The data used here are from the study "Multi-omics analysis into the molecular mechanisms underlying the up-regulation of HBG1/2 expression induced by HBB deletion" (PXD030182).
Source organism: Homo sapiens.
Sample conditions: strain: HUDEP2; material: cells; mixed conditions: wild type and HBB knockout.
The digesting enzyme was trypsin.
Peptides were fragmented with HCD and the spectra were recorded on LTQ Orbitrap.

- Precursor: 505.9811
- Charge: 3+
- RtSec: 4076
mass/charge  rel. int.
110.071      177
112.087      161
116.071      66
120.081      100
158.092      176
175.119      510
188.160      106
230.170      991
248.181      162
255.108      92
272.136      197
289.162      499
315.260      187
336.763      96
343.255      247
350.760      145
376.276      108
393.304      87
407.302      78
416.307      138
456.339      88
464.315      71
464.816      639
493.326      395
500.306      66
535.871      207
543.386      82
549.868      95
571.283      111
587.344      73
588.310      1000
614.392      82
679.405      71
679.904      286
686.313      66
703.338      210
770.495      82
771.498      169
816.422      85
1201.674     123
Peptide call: (+229.16)-IK(+229.16)LN(+0.98)GLENR
Reliability: 0.99
Mods: a TMT 6/10/11-plex tag on the N-terminus, a TMT 6/10/11-plex tag on K2 and deamidation on N4 | Chemical formula: C61[13C]8H120N16[15N]2O19 | Intensity explained: 72% | Bonds covered: 8 of 8 | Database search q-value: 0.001 | Protein match: Filamin-B (FLNB, O75369) | Protein positions: 947-955 | Species: Homo sapiens | Stretches of unproven order: none
Peak labels: {"112.087": "imm(R-NH3)", "158.092": "y1-NH3", "175.119": "y1", "230.170": "tag ion", "272.136": "y2-NH3", "289.162": "y2", "315.260": "a1", "343.255": "b1", "350.760": "b2++", "407.302": "b3++", "464.816": "b4++", "493.326": "b5++", "500.306": "p-NH3+++", "549.868": "b6++", "571.283": "y5-NH3", "587.344": "y8++", "588.310": "y5", "614.392": "b7++", "686.313": "y6-NH3", "703.338": "y6", "816.422": "y7"}